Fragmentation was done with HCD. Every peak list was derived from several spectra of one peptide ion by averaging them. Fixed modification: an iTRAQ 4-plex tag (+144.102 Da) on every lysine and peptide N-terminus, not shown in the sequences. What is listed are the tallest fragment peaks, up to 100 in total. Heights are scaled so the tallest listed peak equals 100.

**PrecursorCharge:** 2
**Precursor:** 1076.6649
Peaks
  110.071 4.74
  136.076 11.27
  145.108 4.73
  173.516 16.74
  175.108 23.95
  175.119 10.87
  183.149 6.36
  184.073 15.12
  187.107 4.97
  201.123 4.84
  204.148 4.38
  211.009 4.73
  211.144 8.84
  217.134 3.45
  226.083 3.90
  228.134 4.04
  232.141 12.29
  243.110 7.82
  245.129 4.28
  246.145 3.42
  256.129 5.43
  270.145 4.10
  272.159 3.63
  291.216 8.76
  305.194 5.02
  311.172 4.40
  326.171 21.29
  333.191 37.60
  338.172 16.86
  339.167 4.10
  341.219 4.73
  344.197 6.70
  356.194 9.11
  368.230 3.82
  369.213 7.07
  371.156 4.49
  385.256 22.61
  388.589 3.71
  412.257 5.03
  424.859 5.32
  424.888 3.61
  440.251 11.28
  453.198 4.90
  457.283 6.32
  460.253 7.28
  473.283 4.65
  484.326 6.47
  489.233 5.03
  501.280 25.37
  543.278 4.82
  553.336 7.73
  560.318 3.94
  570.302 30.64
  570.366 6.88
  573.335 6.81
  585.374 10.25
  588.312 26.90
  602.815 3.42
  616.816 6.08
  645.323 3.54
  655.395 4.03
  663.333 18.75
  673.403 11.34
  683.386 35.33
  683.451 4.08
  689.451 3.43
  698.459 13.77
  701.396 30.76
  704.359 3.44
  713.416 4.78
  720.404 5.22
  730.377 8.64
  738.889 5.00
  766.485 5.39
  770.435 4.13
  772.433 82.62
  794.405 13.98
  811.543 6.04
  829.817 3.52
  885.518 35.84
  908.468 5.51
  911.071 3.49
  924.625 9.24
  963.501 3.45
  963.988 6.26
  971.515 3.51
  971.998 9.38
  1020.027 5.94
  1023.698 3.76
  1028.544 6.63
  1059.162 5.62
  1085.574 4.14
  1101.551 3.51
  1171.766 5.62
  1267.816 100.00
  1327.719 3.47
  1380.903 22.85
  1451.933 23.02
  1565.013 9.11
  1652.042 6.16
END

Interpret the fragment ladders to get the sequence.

The precursor, m/z 1076.6649 with charge state 2+, has neutral mass 2151.315 Da.

Stepping through the y ions from the C-terminus, beginning from water plus a proton (19.018):
y1 175.119: +156.101 = R
y3 385.256: +210.137 = a gap that may be L/I + P (this step gives no order)
y4 484.326: +99.070 = V
y5 585.374: +101.048 = T
y6 698.459: +113.085 = L/I
y7 811.543: +113.084 = L/I
y8 924.625: +113.082 = L/I
y9 1023.698: +99.073 = V
y11 1267.816: +244.118 = a gap that may be F + P, or L/I + M (this step gives no order)
y12 1380.903: +113.087 = L/I
y13 1451.933: +71.030 = A
y14 1565.013: +113.080 = L/I
y15 1652.042: +87.029 = S
Last y ion to MH+: 500.28 = an open gap

b ladder, read from the N-terminal end, beginning with a proton (1.007):
b1 232.141: +231.134 = S with the terminal +144.10
b2 333.191: +101.050 = T
b4 501.280: +168.089 = a gap that may be A + P (this step gives no order)
b5 588.312: +87.032 = S
b6 701.396: +113.084 = L/I
b7 772.433: +71.037 = A
b8 885.518: +113.085 = L/I

The steps fix ST[168.089]SLAL[244.118]VLLLTV[210.137]R, where a mass stands for residues that they leave open. Read L as L or I.

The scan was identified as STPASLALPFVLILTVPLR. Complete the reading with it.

- PA: calculated 168.090, observed 168.089
- PF: calculated 244.121, observed 244.118
- PL: calculated 210.137, observed 210.137
Whole peptide: calculated 2151.315 Da, measured 2151.315.

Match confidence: 0.99
Fragment ions: tag ion 145.108; y1 175.119; internal LP-CO 183.149; internal SL 201.123; a1 204.148; internal LP 211.144; internal PF-CO 217.134; b1 232.141; internal PF 245.129; internal PAS 256.129; internal TPA 270.145; internal ASL 272.159; a2 305.194; b2 333.191; internal PFV 344.197; y3-NH3 368.230; internal PASL 369.213; y3 385.256; internal PASLA 440.251; internal LPFV 457.283; a4 473.283; y4 484.326; b4 501.280; internal PASLAL 553.336; a5 560.318; b5-H2O 570.302; internal PFVLI 570.366; y5 585.374; b5 588.312; a6 673.403; b6-H2O 683.386; internal PFVLIL 683.451; y6 698.459; b6 701.396; b7 772.433; y7 811.543; b8 885.518; y8 924.625; y9 1023.698; y11 1267.816; y12 1380.903; y13 1451.933; y14 1565.013; y15 1652.042